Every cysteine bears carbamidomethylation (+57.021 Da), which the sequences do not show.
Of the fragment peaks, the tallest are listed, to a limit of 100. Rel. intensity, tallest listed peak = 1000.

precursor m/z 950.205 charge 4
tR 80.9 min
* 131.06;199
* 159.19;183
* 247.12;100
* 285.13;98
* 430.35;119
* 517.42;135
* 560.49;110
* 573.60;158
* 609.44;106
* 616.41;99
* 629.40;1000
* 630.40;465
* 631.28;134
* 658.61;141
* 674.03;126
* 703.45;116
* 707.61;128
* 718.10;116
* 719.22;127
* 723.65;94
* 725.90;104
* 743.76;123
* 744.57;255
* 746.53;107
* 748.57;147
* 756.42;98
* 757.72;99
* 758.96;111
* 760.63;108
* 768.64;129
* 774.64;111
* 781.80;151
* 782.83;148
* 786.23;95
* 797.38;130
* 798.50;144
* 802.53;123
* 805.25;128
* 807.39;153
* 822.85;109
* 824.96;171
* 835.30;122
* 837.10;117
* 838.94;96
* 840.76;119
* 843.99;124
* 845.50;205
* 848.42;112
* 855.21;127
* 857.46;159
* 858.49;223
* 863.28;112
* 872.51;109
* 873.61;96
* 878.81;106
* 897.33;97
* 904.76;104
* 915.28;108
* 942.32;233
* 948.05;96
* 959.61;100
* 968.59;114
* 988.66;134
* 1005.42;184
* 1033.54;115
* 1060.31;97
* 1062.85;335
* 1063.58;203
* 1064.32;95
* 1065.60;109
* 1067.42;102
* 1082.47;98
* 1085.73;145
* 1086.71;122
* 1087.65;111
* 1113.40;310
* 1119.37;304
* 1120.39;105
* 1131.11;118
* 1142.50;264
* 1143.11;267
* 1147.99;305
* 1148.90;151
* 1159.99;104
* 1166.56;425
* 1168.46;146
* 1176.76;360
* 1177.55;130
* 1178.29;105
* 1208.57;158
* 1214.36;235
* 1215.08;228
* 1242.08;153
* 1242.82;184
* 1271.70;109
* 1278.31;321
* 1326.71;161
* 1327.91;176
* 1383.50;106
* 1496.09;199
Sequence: SAGSAACSFGHIVAMGGIDNSNVVHSSVEVLDPQTQR (0.99)
Modifications: only the fixed ones
Elemental formula: C158H253N49O56S2
Calculated mass: 3796.7897 Da
Share of listed intensity explained: 27%
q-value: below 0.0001
Protein match: Kelch repeat and K+ channel tetramerisation domain containing protein (TGME49_262150, S8F4L7)
Peak annotations:
629.40,y5
630.40,y5 iso1
1062.85,y19^2
1147.99,y21^2
1119.37,y20^2
744.57,y6
1005.42,y18^2
159.19,b2
1326.71,y25^2
857.46,y7
1242.08,y23^2
1085.73,y9
517.42,b11^2
1086.71,y9 iso1
1033.54,b11
1271.70,y11
1383.50,y26^2
904.76,y16^2

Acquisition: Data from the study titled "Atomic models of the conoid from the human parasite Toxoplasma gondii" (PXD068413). Sample from Toxoplasma gondii. Proteolysis was carried out with trypsin. MS instrument: Orbitrap Eclipse. The fragment scans are low resolution (about ±0.5 m/z).